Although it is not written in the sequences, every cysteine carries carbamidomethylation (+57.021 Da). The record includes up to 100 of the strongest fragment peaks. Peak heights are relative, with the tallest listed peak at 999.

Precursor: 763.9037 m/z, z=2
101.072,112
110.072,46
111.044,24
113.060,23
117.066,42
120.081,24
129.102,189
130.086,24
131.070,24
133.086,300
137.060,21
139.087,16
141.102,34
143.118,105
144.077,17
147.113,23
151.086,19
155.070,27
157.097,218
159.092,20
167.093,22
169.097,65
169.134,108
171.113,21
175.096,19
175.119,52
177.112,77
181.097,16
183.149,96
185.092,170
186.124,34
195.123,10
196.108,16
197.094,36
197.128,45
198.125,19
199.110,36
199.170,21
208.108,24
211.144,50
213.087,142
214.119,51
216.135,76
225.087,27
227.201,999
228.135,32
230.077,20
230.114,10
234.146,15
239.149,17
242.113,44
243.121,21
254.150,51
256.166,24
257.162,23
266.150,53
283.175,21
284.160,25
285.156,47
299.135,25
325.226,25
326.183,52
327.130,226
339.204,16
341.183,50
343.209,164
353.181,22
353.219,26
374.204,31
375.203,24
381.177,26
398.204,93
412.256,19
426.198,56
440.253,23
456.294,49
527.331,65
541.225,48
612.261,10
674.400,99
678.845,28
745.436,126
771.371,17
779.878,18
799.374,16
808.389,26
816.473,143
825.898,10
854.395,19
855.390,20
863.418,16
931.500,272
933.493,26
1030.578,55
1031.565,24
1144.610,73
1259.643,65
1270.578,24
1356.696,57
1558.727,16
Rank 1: GIPDNVDAAFALPAR
ID confidence: 99%
Modifications: none
Molecular formula: C68H107N19O21
Calculated monoisotopic mass: 1525.7889 Da
Mass error: +2.6 ppm
Matched intensity: 30%
Precursor neutral mass: 1525.793 Da
Residues the ladder does not order: G1-I2, P13-A14
What each peak is: y9+ 931.500; internal PDN 327.130; y3+ 343.209; y8+ 816.473; y7+ 745.436; a2+ 143.118; y6+ 674.400; y11+ 1144.610; y12+ 1259.643; y5+ 527.331; y13+ 1356.696; internal PDNV 426.198; y10+ 1030.578; y1+ 175.119; y3-NH3+ 326.183; y4+ 456.294; internal PDNVD 541.225; y13++ 678.845; internal ALPA 353.219; imm. F 120.081; b2+ 171.113; internal PDNVDA 612.261

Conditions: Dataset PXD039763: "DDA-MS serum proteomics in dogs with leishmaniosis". Sample organism: Canis lupus familiaris. Recorded for this sample: material: serum; extract: SCX elution 100 mM NH4HCO3. Proteins were subjected to digestion with trypsin. The mass spectrometer was Q Exactive.